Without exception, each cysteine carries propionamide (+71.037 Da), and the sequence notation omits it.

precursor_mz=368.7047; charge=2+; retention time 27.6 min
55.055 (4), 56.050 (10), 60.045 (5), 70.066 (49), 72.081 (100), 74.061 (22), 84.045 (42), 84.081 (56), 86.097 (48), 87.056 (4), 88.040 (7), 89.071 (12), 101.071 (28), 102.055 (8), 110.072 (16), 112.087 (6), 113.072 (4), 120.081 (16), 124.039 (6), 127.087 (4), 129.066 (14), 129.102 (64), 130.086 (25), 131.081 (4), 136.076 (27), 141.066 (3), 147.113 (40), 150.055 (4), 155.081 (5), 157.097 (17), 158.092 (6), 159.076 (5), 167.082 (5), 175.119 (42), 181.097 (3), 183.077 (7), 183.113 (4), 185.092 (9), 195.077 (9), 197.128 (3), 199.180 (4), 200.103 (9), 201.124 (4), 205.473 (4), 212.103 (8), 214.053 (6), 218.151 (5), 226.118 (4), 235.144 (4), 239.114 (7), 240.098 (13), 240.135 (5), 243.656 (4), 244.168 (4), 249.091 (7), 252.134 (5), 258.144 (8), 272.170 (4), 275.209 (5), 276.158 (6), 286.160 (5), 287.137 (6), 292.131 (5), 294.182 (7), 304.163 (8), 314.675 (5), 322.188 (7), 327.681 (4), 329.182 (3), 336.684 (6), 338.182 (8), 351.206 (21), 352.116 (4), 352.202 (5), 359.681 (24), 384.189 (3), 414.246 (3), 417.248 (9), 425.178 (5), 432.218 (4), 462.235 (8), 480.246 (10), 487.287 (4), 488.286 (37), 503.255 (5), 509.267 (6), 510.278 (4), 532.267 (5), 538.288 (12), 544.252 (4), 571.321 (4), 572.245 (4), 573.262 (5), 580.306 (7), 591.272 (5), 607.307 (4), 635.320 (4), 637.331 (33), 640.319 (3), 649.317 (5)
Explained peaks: y(1) = 147.113; y(2) = 218.151; y(4) = 509.267; y(5) = 580.306; y(6) = 637.331; b(2) = 157.097; y(1)-NH3 = 130.086; y(2)-NH3 = 201.124; y(3)-NH3 = 329.182; b(6)-NH3 = 573.262; a(2) = 129.102; int(GAY) = 292.131; V immonium = 72.081; Q-NH3 immonium = 84.045; K-NH3 immonium = 84.081; Q immonium = 101.071; Y immonium = 136.076
Candidate sequences: {"VGAYQAK": "95%"}
PTMs: none
Calculated monoisotopic mass: 735.3915 Da
Error: +4.5 ppm
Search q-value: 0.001
Organism: Homo sapiens

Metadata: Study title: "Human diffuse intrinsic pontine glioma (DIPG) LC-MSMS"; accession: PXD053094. Material from Homo sapiens was analysed. Conditions of this sample: material: anti-Flag immunoprecipitate from whole-cell lysate; extract: Flag affinity pull-down, SDS-PAGE gel bands. The peptides come from proteins digested with trypsin. Fragmentation was carried out by HCD, with Q Exactive HF as the instrument.